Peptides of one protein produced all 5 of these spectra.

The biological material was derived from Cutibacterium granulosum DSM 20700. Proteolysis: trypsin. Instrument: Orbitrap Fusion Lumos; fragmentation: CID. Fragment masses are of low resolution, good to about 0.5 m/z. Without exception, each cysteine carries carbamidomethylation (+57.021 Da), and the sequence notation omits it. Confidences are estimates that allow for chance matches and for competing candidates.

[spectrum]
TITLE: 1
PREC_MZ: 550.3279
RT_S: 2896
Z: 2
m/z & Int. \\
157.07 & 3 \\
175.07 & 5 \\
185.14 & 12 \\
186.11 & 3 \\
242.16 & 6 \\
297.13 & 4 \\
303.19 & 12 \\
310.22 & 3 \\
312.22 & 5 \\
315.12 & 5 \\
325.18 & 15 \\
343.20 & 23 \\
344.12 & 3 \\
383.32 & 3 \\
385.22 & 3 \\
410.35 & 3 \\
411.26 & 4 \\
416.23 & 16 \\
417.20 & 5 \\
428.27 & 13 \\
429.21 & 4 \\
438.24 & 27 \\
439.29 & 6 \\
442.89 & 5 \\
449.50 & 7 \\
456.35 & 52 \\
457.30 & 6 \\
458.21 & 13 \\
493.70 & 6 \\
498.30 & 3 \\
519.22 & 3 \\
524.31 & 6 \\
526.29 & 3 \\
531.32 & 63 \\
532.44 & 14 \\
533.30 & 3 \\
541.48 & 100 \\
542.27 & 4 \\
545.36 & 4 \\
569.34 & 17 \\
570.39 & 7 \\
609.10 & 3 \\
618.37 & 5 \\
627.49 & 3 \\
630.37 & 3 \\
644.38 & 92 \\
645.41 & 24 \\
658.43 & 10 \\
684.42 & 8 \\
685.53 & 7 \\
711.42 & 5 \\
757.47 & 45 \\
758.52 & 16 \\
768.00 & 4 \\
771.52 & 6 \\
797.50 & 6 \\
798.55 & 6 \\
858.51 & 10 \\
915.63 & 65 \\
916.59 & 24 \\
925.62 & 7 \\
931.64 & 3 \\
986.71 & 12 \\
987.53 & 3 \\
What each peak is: 541.48 [precursor-H2O++] | 644.38 [y5] | 915.63 [y8] | 531.32 [y4] | 456.35 [b5] | 757.47 [y6] | 438.24 [b5-H2O] | 645.41 [y5 iso1] | 916.59 [y8 iso1] | 343.20 [b4] | 569.34 [b6] | 416.23 [y3] | 758.52 [y6 iso1] | 325.18 [b4-H2O] | 532.44 [y4 iso1] | 428.27 [a5] | 458.21 [y8++] | 185.14 [b2] | 986.71 [y9] | 303.19 [y2] | 858.51 [y7] | 684.42 [b7] | 570.39 [b6 iso1] | 925.62 [b9] | 242.16 [b3] | 457.30 [b5 iso1] | 797.50 [b8] | 439.29 [b5-H2O iso1] | 417.20 [y3 iso1] | 175.07 [y1] | 315.12 [a4] | 987.53 [y9 iso1]
Best match: IAGTLLDLQR - 0.99

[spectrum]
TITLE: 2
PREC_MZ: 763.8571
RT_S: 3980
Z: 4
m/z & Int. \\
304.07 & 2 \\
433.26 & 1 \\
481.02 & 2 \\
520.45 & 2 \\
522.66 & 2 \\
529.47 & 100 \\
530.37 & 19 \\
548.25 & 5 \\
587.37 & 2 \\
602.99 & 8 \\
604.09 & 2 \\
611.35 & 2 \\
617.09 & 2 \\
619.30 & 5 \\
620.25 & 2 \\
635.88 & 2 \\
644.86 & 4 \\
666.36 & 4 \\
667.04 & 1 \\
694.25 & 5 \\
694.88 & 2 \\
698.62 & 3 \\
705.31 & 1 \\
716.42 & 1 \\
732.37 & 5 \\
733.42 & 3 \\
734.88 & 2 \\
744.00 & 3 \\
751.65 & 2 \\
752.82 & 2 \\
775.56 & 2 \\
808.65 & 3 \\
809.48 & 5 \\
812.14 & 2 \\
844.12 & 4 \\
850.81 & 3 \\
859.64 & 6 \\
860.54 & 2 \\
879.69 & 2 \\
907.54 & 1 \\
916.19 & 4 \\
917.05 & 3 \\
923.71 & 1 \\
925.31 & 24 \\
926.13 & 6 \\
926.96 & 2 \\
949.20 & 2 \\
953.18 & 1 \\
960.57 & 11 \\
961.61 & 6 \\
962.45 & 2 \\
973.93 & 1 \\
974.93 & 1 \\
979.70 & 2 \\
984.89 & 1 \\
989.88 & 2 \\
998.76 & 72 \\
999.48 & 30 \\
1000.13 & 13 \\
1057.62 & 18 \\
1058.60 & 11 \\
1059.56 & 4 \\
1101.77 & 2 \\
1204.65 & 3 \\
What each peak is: 529.47 [y9++] | 998.76 [b18++] | 999.48 [y26+++] | 925.31 [b17++] | 1057.62 [y9] | 960.57 [y8] | 1058.60 [y9 iso1] | 602.99 [y10++] | 859.64 [b16++] | 961.61 [y8 iso1] | 619.30 [y5] | 732.37 [y6] | 548.25 [y4] | 1204.65 [y10] | 733.42 [y6 iso1] | 620.25 [y5 iso1]
Best match: GGLFHTSGHLPYYADTMFPPMLADEER - 0.99

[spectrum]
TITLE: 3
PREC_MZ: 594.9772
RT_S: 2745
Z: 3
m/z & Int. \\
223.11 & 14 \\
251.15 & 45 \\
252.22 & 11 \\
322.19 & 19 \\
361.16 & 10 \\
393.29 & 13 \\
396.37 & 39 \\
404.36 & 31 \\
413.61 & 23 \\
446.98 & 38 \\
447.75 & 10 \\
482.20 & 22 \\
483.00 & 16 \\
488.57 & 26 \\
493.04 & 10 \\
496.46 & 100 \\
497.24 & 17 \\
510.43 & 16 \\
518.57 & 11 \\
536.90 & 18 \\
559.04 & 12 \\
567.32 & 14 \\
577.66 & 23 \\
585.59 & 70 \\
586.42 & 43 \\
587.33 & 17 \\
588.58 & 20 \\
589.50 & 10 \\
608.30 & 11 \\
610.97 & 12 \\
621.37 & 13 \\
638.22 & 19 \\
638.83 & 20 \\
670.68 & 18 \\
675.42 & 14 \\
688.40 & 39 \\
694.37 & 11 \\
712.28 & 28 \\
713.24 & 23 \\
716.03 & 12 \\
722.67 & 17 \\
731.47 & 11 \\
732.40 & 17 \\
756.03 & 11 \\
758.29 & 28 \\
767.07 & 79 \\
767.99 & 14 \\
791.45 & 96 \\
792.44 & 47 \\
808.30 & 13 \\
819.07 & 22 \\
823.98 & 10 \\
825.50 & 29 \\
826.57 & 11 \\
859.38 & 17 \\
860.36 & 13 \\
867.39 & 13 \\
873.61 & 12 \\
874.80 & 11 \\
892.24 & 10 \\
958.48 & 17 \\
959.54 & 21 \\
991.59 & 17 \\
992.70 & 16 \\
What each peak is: 767.07 [y14++] | 251.15 [b2] | 688.40 [y6] | 396.37 [y10+++] | 825.50 [y7] | 712.28 [b7 or b13++] | 819.07 [b15++] | 322.19 [b3] | 587.33 [y5] | 958.48 [b9] | 859.38 [b8] | 223.11 [a2] | 393.29 [b4] | 826.57 [y7 iso1] | 731.47 [y13++] | 694.37 [b7-H2O] | 361.16 [y3]
Best match: HLAAGFDFVHTPEITK - 0.99

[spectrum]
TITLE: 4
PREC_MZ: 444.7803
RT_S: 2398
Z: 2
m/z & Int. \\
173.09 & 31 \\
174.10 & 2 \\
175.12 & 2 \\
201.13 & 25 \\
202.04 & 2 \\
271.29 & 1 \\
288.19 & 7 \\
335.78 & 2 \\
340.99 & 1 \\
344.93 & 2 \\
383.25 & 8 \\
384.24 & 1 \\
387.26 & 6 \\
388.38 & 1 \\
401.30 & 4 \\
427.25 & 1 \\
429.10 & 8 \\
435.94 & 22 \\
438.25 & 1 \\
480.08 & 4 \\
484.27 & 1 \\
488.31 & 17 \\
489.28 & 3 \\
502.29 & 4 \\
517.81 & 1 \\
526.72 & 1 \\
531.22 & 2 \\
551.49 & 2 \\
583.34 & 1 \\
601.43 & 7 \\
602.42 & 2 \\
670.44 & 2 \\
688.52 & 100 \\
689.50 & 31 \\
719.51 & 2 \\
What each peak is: 688.52 [y6] | 173.09 [a2] | 689.50 [y6 iso1] | 201.13 [b2] | 435.94 [precursor-H2O++] | 488.31 [y4] | 383.25 [b4-H2O] | 387.26 [y3] | 502.29 [b5] | 489.28 [y4 iso1] | 344.93 [y6++] | 384.24 [b4-H2O iso1] | 388.38 [y3 iso1]
Best match: SISITVIR - 0.99

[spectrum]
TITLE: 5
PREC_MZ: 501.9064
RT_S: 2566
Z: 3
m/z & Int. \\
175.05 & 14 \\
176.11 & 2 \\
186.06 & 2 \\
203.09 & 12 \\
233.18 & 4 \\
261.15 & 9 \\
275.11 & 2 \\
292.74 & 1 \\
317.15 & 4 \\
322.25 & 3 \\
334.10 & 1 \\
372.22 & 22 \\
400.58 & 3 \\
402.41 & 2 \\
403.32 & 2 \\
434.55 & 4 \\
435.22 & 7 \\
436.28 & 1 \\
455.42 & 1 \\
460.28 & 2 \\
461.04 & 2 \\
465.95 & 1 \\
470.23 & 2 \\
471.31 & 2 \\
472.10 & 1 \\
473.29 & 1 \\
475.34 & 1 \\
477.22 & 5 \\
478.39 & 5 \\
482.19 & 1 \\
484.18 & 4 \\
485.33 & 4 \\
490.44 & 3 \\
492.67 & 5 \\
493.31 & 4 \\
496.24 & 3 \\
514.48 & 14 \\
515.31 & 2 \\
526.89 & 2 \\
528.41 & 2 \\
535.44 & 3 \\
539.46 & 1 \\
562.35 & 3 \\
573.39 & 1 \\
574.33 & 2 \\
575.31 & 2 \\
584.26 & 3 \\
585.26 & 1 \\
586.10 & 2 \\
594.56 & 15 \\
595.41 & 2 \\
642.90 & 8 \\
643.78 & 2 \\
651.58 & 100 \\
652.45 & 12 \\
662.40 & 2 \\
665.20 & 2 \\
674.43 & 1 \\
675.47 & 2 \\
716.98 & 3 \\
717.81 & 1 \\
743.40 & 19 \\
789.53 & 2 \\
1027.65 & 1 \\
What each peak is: 651.58 [y10++] | 594.56 [y9++] | 175.05 [y1] | 514.48 [y8++] | 203.09 [b2] | 435.22 [y3] | 477.22 [b4] | 317.15 [b3] | 322.25 [y2] | 535.44 [b9++] | 716.98 [y11++] | 574.33 [b5] | 436.28 [y3 iso1]
Best match: AMNCPMHNLIFR - 0.99

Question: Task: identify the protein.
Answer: Threonine--tRNA ligase (thrS, A0A9X5LV16).

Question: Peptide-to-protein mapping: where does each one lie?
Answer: SISITVIR (2-9), IAGTLLDLQR (39-48), HLAAGFDFVHTPEITK (300-315), GGLFHTSGHLPYYADTMFPPMLADEER (316-342), AMNCPMHNLIFR (359-370).

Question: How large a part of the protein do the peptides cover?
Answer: Coverage = 73/683 residues = 11%.